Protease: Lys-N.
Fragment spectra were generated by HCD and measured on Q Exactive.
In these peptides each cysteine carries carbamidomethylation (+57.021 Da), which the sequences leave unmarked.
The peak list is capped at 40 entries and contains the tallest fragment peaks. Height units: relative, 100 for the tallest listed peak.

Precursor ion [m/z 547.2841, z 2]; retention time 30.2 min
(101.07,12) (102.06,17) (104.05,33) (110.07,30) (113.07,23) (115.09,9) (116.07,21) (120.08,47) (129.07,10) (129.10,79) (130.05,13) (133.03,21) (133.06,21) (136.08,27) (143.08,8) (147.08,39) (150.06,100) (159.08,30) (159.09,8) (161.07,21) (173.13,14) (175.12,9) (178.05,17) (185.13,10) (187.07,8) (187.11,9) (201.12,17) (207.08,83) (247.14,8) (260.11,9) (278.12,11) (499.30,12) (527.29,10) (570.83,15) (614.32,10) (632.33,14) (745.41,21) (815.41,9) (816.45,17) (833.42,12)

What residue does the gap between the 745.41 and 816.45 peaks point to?
For a gap of 71.04, the match is alanine (A), with residue mass 71.04.

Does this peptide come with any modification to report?
None.

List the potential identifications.
KTVDTSIAAGM
Chance of being right: 0.99

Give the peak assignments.
* 104.05 = imm M
* 150.06 = y1
* 207.08 = y2
* 260.11 = y3-H2O
* 278.12 = y3
* 614.32 = b6-H2O
* 632.33 = b6
* 745.41 = b7
* 816.45 = b8

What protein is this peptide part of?
Uncharacterized protein (BOX15_Mlig000734g1, A0A267GII4), residues 572 to 582 (not unique: other genes encoding it, 2).

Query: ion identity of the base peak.
At m/z 150.06 the ion is y1, which denotes the last residue (M), charge 1+.

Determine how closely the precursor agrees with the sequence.
Calc. m/z 547.2815, error +4.7 ppm.

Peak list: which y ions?
y1, y2 and y3.